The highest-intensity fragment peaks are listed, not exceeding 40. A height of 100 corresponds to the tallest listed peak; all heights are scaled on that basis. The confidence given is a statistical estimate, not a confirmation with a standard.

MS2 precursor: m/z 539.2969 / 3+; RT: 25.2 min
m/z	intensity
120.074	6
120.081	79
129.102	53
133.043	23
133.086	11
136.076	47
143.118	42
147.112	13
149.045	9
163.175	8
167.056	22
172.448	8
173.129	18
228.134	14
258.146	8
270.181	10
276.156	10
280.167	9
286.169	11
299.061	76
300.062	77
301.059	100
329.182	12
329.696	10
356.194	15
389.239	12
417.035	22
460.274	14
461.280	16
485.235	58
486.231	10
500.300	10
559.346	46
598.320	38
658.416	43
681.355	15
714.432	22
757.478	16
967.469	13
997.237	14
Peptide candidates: {"(+57.02)-IGQEITC(+57.02)VVVAIEK": "leaning, 75%"}
Neutral mass: 1614.869 Da
Peak identities: 485.235 b4, 129.102 y1-H2O, 559.346 y5, 658.416 y6, 143.118 a1, 598.320 b5, 133.043 imm C(cam), 757.478 y7, 681.355 b6-H2O, 356.194 b3, 228.134 b2, 460.274 y4, 147.112 y1, 389.239 y3, 270.181 internal VVA, 276.156 y2, 486.231 b4 13C, 258.146 y2-H2O

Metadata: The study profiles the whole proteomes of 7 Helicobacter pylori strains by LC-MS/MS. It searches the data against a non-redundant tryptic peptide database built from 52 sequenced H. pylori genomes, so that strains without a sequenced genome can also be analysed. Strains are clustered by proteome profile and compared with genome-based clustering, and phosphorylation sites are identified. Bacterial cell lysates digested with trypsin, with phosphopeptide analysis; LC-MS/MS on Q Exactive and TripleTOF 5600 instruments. Sample details: organism: Helicobacter pylori. Proteolysis: trypsin.